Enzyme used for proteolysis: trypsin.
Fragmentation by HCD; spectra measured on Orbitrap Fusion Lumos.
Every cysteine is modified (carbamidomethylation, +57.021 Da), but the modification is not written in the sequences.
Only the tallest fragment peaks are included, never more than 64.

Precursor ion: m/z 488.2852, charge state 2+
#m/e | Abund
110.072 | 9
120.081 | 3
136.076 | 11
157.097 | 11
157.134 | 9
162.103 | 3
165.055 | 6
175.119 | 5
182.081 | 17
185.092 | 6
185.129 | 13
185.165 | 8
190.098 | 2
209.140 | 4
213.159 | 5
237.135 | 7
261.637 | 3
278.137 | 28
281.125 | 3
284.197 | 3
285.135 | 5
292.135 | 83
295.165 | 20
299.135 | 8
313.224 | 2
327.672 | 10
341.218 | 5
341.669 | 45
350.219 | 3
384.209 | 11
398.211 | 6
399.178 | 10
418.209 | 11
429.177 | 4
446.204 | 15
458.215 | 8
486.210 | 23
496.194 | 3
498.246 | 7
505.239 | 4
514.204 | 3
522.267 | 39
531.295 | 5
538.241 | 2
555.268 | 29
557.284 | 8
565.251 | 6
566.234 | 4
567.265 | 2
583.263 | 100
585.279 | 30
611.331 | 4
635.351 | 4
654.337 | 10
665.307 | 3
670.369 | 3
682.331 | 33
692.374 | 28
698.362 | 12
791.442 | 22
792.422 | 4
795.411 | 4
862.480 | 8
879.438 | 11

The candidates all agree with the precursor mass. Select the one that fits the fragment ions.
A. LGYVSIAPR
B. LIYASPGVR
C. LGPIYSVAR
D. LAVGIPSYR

LAVGIPSYR, labeled D. Per candidate, the matched b and y ions number 2 for A, 2 for B, 2 for C and 10 for D.

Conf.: 99%
Ion assignments: [(136.076, "Y immonium"), (157.134, "a(2)"), (175.119, "y(1)"), (185.129, "b(2)"), (261.637, "y(4) 2+"), (284.197, "b(3)"), (313.224, "a(4)"), (341.218, "b(4)"), (505.239, "y(4)-NH3"), (522.267, "y(4)"), (635.351, "y(5)"), (692.374, "y(6)"), (791.442, "y(7)"), (862.480, "y(8)")]